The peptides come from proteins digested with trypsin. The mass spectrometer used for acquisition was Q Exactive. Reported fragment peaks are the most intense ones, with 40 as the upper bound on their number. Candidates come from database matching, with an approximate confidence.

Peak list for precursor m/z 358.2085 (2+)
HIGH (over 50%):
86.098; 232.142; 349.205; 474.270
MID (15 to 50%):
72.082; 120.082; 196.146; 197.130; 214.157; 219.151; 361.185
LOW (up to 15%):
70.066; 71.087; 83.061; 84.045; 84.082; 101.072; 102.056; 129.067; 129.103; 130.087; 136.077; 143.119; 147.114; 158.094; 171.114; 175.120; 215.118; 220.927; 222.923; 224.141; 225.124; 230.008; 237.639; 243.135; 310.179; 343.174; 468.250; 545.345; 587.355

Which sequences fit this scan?
AGLLEGR (98%)

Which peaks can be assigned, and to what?
| m/z | ion |
|---|---|
| 175.120 | y(1) |
| 232.142 | y(2) |
| 361.185 | y(3) |
| 474.270 | y(4) |
| 237.639 | y(4)^2 |
| 587.355 | y(5) |
| 129.067 | b(2) |
| 158.094 | y(1)-NH3 |
| 215.118 | y(2)-NH3 |
| 343.174 | y(3)-H2O |
| 224.141 | b(3)-H2O |
| 101.072 | a(2) |
| 214.157 | a(3) |
| 349.205 | prec-H2O^2 |
| 143.119 | GL-CO internal |
| 171.114 | GL internal |
| 225.124 | LE-H2O internal |
| 243.135 | LE internal |
| 84.045 | Imm-E-H2O |
| 86.098 | Imm-L/I |
| 102.056 | Imm-E |

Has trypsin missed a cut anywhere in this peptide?
Count: 0.